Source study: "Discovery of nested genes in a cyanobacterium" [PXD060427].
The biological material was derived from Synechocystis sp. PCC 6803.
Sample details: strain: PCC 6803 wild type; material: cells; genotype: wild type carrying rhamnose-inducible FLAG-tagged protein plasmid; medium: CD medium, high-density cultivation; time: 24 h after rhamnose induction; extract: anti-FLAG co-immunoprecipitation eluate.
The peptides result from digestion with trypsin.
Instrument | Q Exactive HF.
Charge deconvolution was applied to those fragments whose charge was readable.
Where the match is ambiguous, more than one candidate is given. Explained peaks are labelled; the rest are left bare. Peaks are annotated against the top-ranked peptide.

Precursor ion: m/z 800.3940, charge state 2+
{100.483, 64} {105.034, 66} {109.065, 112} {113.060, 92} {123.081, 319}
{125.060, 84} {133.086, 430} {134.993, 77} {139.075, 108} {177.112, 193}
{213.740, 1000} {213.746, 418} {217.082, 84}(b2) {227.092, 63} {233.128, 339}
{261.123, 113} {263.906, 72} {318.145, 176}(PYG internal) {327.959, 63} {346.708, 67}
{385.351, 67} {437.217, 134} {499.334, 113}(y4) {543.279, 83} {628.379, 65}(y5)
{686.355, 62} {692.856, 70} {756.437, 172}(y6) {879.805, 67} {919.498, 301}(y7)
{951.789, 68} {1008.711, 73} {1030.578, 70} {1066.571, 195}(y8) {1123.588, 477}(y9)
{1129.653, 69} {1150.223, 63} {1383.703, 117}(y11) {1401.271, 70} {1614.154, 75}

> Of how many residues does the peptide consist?
Number of residues: 13.

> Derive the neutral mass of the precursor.
The m/z less the proton mass (1.00728), all multiplied by 2, is 1598.773 Da.

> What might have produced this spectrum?
TDPYGFYQEVRPK (very strong, 99%)

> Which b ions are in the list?
b2.